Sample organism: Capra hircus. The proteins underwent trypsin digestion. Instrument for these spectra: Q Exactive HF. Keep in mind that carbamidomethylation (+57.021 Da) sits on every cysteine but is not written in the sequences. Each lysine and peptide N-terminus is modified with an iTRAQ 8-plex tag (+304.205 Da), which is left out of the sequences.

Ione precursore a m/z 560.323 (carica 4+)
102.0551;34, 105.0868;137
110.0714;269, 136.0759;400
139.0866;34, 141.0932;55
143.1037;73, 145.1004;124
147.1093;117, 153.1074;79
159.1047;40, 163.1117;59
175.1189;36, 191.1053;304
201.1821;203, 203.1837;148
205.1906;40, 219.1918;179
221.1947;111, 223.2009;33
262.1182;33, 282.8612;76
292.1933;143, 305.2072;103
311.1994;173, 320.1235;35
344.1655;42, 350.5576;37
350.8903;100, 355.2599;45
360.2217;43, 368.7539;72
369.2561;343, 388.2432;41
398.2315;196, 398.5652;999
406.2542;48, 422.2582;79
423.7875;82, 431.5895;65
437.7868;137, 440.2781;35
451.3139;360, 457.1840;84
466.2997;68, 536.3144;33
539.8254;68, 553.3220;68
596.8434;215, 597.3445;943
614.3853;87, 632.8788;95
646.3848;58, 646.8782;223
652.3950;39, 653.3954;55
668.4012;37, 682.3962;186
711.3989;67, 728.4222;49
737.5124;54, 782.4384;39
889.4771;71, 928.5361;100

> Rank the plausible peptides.
KHGFDVAFNYK
How sure: 99%
Close rivals: none

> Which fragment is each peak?
  110.07 imm(H)
  136.08 imm(Y)
  262.12 internal-FN
  292.19 b2 3+
  311.20 b3 3+
  320.12 internal-GFD
  360.22 b4 3+
  369.26 b1 2+
  398.57 b5 3+
  431.59 b6 3+
  437.79 b2 2+
  451.31 y1
  466.30 b3 2+
  539.83 b4 2+
  597.34 b5 2+
  614.39 y2
  646.88 b6 2+
  682.40 b7 2+
  711.40 y3-NH3
  728.42 y3
  737.51 b1

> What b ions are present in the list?
b1, b2, b3, b4, b5, b6 and b7.